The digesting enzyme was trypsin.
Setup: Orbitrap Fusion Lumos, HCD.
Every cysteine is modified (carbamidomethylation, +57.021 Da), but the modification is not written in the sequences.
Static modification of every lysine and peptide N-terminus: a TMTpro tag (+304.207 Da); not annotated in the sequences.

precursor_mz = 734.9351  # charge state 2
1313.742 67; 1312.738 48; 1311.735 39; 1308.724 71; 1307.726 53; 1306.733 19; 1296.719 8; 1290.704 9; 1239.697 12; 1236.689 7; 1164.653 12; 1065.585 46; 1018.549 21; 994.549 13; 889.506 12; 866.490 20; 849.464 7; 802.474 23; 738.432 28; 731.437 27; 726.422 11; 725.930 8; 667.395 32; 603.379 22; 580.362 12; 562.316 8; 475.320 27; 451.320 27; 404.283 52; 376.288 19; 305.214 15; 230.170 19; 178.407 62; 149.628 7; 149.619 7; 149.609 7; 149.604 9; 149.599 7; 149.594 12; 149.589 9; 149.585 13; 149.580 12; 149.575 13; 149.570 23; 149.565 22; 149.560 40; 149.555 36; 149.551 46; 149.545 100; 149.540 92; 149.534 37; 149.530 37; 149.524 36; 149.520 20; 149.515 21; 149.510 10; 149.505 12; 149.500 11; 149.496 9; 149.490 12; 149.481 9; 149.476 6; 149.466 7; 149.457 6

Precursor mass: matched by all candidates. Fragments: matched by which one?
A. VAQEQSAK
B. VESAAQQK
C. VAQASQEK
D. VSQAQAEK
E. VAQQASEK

E, which is VAQQASEK.

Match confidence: 0.99
Fragment matches:
whole tag 305.21
a1 376.29
b1 404.28
y1 451.32
b2 475.32
y2 580.36
b3 603.38
y3 667.40
p-18^2+ 725.93
p-17^2+ 726.42
b4 731.44
y4 738.43
b5 802.47
y5-17 849.46
y5 866.49
b6 889.51
y6 994.55
b7 1018.55
y7 1065.59